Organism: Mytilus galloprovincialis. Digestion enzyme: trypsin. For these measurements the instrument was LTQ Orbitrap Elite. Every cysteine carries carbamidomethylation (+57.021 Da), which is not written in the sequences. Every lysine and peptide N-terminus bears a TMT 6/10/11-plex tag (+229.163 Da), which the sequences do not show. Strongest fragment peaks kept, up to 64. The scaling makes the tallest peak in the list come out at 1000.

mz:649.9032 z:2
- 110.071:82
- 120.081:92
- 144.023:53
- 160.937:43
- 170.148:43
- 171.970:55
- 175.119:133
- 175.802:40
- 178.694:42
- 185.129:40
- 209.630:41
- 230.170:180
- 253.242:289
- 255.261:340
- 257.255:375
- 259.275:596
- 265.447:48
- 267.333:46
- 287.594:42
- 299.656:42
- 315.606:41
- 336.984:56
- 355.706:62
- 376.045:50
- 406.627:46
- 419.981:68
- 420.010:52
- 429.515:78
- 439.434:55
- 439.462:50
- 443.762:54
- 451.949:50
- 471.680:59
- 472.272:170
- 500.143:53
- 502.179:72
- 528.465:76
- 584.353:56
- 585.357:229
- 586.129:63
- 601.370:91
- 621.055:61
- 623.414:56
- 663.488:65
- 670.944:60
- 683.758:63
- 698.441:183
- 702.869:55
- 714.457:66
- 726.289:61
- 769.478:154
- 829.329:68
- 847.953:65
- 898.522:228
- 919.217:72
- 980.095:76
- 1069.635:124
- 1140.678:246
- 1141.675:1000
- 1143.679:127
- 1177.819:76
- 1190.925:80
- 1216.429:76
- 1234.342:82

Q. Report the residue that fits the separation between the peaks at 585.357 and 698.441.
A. The two peaks differ by 113.084; this matches leucine or isoleucine (L/I), residue mass 113.084.

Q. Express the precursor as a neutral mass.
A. By the relation M = (m/z − 1.00728) × 2, M is 1297.792 Da.

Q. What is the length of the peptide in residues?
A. It contains 10 residues.

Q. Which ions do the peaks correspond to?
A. y1 at 175.119, intact tag at 230.170, b3 at 472.272, b4 at 585.357, y5 at 601.370, b5 at 698.441, y6 at 714.457, b6 at 769.478, b7 at 898.522

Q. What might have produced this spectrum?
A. GNAILAELLR
Reliability: 99%